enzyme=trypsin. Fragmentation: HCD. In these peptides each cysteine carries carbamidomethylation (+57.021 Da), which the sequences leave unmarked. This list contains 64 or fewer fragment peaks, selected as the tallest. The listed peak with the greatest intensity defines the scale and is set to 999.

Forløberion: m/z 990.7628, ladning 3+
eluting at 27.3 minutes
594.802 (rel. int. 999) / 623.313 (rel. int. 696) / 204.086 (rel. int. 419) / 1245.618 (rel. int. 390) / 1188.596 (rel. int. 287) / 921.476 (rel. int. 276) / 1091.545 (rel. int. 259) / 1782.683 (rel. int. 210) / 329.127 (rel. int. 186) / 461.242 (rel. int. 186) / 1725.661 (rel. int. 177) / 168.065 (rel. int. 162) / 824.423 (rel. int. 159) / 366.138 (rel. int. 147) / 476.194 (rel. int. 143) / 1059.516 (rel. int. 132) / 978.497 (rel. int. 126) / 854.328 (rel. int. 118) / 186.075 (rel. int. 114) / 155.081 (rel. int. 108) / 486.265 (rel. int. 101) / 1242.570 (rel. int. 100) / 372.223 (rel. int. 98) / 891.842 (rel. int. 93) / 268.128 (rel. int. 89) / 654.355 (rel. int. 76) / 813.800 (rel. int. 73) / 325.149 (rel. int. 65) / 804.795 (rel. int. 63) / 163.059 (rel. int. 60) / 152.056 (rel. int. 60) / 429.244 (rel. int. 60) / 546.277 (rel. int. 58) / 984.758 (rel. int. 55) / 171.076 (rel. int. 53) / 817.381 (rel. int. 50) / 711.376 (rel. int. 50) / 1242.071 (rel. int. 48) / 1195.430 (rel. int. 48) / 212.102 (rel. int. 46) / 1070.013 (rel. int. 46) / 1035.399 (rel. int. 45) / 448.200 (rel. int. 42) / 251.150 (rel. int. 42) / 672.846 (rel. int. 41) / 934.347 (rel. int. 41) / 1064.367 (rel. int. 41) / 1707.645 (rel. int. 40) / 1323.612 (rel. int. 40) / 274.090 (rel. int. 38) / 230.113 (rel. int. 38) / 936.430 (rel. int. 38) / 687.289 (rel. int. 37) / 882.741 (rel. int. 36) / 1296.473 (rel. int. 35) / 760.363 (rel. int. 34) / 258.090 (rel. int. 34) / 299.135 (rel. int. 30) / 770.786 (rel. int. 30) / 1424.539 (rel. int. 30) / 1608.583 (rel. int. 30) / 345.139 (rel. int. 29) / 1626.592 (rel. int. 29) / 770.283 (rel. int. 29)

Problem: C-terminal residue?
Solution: Lysine, K.

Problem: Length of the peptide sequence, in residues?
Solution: 30 residues in total.

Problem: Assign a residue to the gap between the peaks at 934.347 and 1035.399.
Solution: Subtraction gives 101.052, which matches the residue mass of threonine (T) (101.048).

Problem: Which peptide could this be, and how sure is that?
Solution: CPAFPNSCTCTQDSVGPP[+15.9949]GPP[+15.9949]GPAGGPGAK
Assignment confidence: 85%
Alternative assignments: anything else (15%)

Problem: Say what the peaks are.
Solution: y4 372.223, y5 429.244, y6 486.265, y8 654.355, y9 711.376, y10 824.423, y11 921.476, y11²⁺ 461.242, y12 978.497, y13 1091.545, y13²⁺ 546.277, y14 1188.596, y14²⁺ 594.802, y15 1245.618, y15²⁺ 623.313, y16²⁺ 672.846, b2 258.090, b3 329.127, b4 476.194, b6 687.289, b8 934.347, b9 1035.399, b10 1195.430, b11 1296.473, b12 1424.539, b14 1626.592, b15 1725.661, b16 1782.683, b14-H2O 1608.583, b15-H2O 1707.645, a4 448.200, precursor-H2O³⁺ 984.758, int. GP 155.081, int. P[+15.9949]G 171.076, int. PN 212.102, int. TQ 230.113, int. GPP[+15.9949] 268.128, int. PNS 299.135, int. GPP[+15.9949]G 325.149, int. TQD 345.139